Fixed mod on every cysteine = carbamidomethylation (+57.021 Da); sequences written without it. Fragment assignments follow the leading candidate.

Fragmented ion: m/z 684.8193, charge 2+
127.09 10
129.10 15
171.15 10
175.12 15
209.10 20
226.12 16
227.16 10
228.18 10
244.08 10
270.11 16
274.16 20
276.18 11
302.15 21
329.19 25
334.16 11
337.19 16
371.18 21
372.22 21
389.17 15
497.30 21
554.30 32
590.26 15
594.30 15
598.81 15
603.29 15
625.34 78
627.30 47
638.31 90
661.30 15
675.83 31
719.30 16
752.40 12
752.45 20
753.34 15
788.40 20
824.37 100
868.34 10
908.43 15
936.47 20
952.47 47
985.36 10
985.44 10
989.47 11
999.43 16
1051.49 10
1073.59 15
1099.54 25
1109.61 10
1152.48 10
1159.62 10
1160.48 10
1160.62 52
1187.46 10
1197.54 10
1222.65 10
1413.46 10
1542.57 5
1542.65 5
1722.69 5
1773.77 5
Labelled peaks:
638.31	y(4)+
753.34	y(5)+ +D
824.37	y(6)+ +A
952.47	y(7)+ +K
1099.54	y(8)+ +F
598.81	y(9)++ +P
627.30	y(10)++ +G
270.11	b(3)+ +DGP
675.83	precursor-H2O++
Candidates, best first: {"DGPFKADHYRY": "99%"}
Modifications: none
Formula: C63H85N17O18
Theoretical neutral mass: 1367.6258 Da
Mass error: -1.3 ppm
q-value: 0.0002
Observed mass: 1367.624 Da

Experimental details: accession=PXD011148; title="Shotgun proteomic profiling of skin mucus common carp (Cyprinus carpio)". Sample species: Cyprinus carpio. Experimental condition: material: skin mucus; treatment: non-exposed control; group: non-exposed control. Digestion: trypsin. MS used: TripleTOF 5600.